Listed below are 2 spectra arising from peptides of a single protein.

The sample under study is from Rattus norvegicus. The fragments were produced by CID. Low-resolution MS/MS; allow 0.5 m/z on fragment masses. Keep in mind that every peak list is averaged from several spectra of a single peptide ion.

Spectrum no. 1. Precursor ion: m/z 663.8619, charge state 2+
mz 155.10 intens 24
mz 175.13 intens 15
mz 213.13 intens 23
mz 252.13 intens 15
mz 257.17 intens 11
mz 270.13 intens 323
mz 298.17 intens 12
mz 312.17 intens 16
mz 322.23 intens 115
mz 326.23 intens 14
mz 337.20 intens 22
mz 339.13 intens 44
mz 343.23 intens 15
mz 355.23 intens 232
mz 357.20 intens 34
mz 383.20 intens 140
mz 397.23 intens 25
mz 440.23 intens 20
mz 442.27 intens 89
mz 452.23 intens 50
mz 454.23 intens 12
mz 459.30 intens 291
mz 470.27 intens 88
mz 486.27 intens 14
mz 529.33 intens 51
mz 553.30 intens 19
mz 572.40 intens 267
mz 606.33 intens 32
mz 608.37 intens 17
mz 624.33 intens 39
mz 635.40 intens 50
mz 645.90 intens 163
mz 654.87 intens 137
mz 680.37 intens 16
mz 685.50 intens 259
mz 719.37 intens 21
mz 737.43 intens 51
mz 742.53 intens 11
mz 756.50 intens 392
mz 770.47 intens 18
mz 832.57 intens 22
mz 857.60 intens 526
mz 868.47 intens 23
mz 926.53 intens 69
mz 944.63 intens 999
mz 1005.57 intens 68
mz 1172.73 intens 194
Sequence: GPDLSTALIHFR
Posterior probability: 0.99
Alternatives: none found
Peak annotations: b2+ 155.10, y1+ 175.13, b3-H2O+ 252.13, b3+ 270.13, y2+ 322.23, a4+ 355.23, b4+ 383.20, a5+ or y3-NH3+ 442.27, b5-H2O+ 452.23, y3+ 459.30, b5+ 470.27, y9++ 529.33, b6-H2O+ 553.30, y4+ 572.40, b7-H2O+ 624.33, y11++ 635.40, parent-H2O++ 654.87, y5+ 685.50, b8-H2O+ 737.43, y6+ 756.50, y7+ 857.60, b9+ 868.47, y8-H2O+ 926.53, y8+ 944.63, b10+ 1005.57, y10+ 1172.73

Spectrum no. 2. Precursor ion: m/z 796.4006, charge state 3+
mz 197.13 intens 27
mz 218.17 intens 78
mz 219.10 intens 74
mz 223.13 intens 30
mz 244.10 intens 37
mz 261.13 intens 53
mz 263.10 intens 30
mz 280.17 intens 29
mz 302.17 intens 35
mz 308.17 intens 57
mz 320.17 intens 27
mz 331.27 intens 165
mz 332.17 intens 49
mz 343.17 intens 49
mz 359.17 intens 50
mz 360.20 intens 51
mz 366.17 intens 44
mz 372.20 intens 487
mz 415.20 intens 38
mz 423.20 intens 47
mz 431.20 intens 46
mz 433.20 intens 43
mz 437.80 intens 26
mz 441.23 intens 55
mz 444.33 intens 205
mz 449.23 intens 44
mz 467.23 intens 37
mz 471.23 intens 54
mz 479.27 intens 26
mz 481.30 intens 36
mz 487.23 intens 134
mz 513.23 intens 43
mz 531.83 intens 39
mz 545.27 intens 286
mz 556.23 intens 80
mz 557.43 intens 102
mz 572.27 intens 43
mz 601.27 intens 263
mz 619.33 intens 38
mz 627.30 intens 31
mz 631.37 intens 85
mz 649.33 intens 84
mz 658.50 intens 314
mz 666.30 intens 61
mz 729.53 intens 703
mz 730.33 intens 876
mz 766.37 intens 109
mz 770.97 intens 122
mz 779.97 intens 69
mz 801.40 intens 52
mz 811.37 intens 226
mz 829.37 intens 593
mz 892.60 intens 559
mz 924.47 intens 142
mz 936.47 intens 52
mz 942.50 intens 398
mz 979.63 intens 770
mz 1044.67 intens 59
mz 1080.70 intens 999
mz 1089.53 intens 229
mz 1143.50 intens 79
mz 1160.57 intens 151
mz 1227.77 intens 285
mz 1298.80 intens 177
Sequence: Q[-17.0265]LM[+15.9949]DNEVLM[+15.9949]AFTSYATIILAK
Posterior probability: 0.99
Alternatives: none found
Peak annotations: a2+ 197.13, y2+ 218.17, y3+ 331.27, b3+ 372.20, y4+ 444.33, b4+ 487.23, y10-H2O++ 531.83, b9++ 545.27, y5+ 557.43, b5+ 601.27, y6+ 658.50, y7+ 729.53, b6+ 730.33, y14-H2O++ 770.97, y14++ 779.97, a7+ 801.40, b7-H2O+ 811.37, b7+ 829.37, y8+ 892.60, b8-H2O+ 924.47, b8+ 942.50, y9+ 979.63, y10+ 1080.70, b9+ 1089.53, b10-NH3+ 1143.50, b10+ 1160.57, y11+ 1227.77, y12+ 1298.80

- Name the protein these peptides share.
  Microsomal glutathione S-transferase 1 (Mgst1, P08011).

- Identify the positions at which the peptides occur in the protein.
  QLMDNEVLMAFTSYATIILAK (6-26), GPDLSTALIHFR (97-108).

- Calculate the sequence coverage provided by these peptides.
  33 of 155 residues; coverage 21%.